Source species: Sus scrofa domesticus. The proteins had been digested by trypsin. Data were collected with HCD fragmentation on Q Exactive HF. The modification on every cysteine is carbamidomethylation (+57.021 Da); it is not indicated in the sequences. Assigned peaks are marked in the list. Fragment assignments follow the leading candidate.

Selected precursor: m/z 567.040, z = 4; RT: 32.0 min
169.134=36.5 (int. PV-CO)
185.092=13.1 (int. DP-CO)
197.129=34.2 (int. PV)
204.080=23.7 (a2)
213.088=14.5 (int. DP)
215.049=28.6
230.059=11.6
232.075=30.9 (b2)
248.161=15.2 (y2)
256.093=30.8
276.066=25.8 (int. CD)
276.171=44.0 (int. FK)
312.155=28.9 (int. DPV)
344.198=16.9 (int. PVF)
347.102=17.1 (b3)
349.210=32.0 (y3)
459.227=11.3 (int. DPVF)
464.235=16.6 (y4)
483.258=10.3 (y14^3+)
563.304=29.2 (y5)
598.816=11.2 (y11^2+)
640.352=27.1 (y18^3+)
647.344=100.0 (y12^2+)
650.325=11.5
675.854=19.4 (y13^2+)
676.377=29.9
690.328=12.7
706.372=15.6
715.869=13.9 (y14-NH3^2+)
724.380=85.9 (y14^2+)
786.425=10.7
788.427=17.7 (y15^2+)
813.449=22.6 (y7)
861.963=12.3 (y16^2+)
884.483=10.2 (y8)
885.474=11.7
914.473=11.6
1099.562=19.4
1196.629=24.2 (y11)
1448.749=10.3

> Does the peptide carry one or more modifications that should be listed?
No, none to report.

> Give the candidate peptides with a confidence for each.
ACDPVFKPGPPTNAHIVDTTK - 99%

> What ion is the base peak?
That peak, m/z 647.344, is y12^2+: the last 12 residues (PPTNAHIVDTTK), charge 2+.

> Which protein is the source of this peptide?
Titin (A0A480SN35), residues 18688 to 18708 (shared; other genes: 19).